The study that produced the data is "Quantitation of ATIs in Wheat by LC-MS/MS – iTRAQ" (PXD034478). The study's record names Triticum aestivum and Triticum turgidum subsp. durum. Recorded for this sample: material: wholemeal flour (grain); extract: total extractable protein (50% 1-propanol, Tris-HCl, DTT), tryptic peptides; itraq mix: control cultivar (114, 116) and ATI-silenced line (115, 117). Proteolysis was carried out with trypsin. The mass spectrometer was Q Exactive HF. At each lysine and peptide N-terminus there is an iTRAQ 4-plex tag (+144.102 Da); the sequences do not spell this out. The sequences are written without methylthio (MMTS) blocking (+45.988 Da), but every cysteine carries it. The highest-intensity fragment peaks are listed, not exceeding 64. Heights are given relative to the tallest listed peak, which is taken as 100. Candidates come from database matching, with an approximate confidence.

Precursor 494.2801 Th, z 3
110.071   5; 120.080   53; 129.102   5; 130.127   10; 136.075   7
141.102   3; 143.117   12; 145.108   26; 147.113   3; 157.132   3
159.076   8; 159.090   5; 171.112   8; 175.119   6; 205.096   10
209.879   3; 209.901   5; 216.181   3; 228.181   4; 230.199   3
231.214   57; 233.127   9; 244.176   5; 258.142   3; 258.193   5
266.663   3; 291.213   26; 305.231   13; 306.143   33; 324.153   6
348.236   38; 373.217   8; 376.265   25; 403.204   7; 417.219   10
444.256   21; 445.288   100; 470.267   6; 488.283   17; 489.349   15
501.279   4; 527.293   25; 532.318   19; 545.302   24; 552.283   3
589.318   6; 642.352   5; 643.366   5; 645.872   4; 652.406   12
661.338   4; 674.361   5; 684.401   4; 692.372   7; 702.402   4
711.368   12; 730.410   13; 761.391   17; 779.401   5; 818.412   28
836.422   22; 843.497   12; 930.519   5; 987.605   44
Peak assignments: {"y1 +K": 291.213, "y2 +G": 348.236, "y3 +P": 445.288, "y4 +S": 532.318, "y4++": 266.663, "b1 +V": 244.176, "b2 +E": 373.217, "b3 +A": 444.256, "b4 +T": 545.302, "b5 +F": 692.372, "b6 +S": 779.401, "b7 +G": 836.422, "b4-H2O": 527.293, "b5-H2O": 674.361, "b6-H2O": 761.391, "b7-H2O": 818.412, "a1": 216.181, "int. GL-CO": 143.117, "int. GL": 171.112, "int. SGL": 258.142, "Imm-F": 120.080, "cleaved tag": 145.108}
Peptide call: VEATFSGLSPGK (0.99)
Modified residues: only the fixed ones
Formula: C61[13C]6H109N15[15N]2O20
Theoretical neutral mass: 1479.8177 Da
Error: +0.5 ppm
Backbone bonds with an ion: 11 of 11
Observed mass: 1479.818 Da
Stretches of unproven order: none